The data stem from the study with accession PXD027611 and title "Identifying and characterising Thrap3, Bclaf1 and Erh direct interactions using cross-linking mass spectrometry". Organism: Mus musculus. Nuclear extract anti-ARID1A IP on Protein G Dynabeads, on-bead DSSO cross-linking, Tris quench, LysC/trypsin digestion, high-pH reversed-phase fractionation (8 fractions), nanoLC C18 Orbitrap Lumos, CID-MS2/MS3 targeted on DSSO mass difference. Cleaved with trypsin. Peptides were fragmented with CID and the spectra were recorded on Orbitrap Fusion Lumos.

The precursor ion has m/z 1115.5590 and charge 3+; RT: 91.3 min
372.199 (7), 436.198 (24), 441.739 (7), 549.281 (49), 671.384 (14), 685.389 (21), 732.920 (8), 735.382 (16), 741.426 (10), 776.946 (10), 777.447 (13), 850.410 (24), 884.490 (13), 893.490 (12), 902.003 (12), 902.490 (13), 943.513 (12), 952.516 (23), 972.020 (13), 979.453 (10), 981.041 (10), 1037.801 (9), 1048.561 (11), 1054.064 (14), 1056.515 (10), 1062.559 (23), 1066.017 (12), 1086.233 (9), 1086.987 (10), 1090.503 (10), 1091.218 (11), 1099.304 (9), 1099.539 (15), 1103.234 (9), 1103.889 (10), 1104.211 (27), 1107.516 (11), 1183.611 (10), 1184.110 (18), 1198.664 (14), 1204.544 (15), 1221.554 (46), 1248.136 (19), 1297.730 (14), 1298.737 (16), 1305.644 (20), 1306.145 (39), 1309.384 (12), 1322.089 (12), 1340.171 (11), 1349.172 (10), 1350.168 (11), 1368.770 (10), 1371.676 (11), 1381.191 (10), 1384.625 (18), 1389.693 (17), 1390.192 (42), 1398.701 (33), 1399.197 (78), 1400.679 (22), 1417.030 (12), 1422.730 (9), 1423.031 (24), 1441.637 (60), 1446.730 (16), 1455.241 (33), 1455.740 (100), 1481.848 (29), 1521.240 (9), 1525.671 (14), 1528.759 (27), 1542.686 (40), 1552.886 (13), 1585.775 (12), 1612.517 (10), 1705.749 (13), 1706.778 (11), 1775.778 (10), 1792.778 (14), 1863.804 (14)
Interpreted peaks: 436.198 (y3), 549.281 (y4), 735.382 (y6), 850.410 (y7), 979.453 (y8), 1107.516 (y9), 1221.554 (y10), 1384.625 (y11), 1441.637 (y12), 1542.686 (y13), 1705.749 (y14), 1792.778 (y15), 1863.804 (y16), 1521.240 (y28^2), 884.490 (b8), 1198.664 (b11), 1297.730 (b12), 1368.770 (b13), 1481.848 (b14), 741.426 (b14^2), 1552.886 (b15), 776.946 (b15^2), 902.003 (b17^2), 952.516 (b18^2), 981.041 (b19^2), 1062.559 (b20^2), 1183.611 (b22^2), 1248.136 (b23^2), 1305.644 (b24^2), 1349.172 (b25^2), 1398.701 (b26^2), 1455.241 (b27^2), 1528.759 (b28^2), 1585.775 (b29^2), 372.199 (y3-CH4SO), 671.384 (y6-CH4SO), 1525.671 (y13-NH3), 1775.778 (y15-NH3), 732.920 (b14-NH3^2), 893.490 (b17-NH3^2), 943.513 (b18-H2O^2), 972.020 (b19-H2O^2), 1340.171 (b25-H2O^2), 1389.693 (b26-H2O^2), 1390.192 (b26-NH3^2), 1446.730 (b27-NH3^2), 777.447 (b15^2 13C), 1184.110 (b22^2 13C), 1298.737 (b12 13C), 1306.145 (b24^2 13C), 1399.197 (b26^2 13C), 1455.740 (b27^2 13C)
Plausible peptides: {"FRELPAGINSIVAIASYTGYNQEDSVIM[Oxidation]NR": "99%"}
Calculated mass: 3343.6507 Da
Mass error: +1.3 ppm
Share of listed intensity explained: 76%
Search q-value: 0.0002
From protein: DNA-directed RNA polymerase II subunit RPB2 (Polr2b, Q8CFI7)
Location: 769-798
Protein's organism: Mus musculus
Precursor neutral mass: 3343.655 Da